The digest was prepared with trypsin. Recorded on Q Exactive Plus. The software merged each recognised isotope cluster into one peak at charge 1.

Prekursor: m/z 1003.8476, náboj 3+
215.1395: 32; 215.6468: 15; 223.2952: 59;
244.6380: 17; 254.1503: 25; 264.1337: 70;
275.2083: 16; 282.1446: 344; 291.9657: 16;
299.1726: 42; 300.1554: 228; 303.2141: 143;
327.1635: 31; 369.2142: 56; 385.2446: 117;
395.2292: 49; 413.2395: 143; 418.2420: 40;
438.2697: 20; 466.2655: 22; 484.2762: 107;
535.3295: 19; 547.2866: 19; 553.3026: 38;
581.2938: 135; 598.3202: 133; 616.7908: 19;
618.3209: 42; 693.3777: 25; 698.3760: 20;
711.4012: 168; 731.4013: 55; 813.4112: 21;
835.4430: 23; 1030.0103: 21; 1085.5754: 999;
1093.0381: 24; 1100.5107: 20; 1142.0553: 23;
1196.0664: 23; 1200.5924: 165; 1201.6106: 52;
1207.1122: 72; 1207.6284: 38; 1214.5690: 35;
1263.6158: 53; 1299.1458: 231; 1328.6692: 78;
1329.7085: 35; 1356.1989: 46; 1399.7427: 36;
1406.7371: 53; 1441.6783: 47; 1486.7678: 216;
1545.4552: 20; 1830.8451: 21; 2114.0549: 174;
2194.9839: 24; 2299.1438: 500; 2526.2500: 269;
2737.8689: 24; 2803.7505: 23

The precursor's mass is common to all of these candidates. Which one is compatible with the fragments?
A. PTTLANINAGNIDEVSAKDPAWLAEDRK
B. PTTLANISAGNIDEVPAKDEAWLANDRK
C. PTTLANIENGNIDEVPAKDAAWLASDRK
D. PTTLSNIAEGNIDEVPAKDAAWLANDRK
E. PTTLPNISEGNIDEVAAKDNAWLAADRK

Choice A, PTTLANINAGNIDEVSAKDPAWLAEDRK. Counting the matched b and y ions gives 21 for A, 11 for B, 11 for C, 6 for D and 5 for E.

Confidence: secure
Fragment ions:
- 1085.58: y9
- 2299.14: y21
- 282.14: b3-H2O
- 2526.25: y23
- 1299.15: y24²⁺
- 300.16: b3
- 1486.77: y13
- 2114.05: y19
- 711.40: b7
- 1200.59: y10
- 413.24: b4
- 303.21: y2
- 581.29: b6-NH3
- 598.32: b6
- 385.24: a4
- 484.28: b5
- 1328.67: y11
- 731.40: y6
- 1263.62: y23²⁺
- 395.23: b4-H2O
- 618.32: y5
- 299.17: int(LAN)
- 418.24: y3
- 1399.74: y12
- 215.14: int(TL)
- 1093.04: y20²⁺
- 466.27: b5-H2O
- 547.29: y4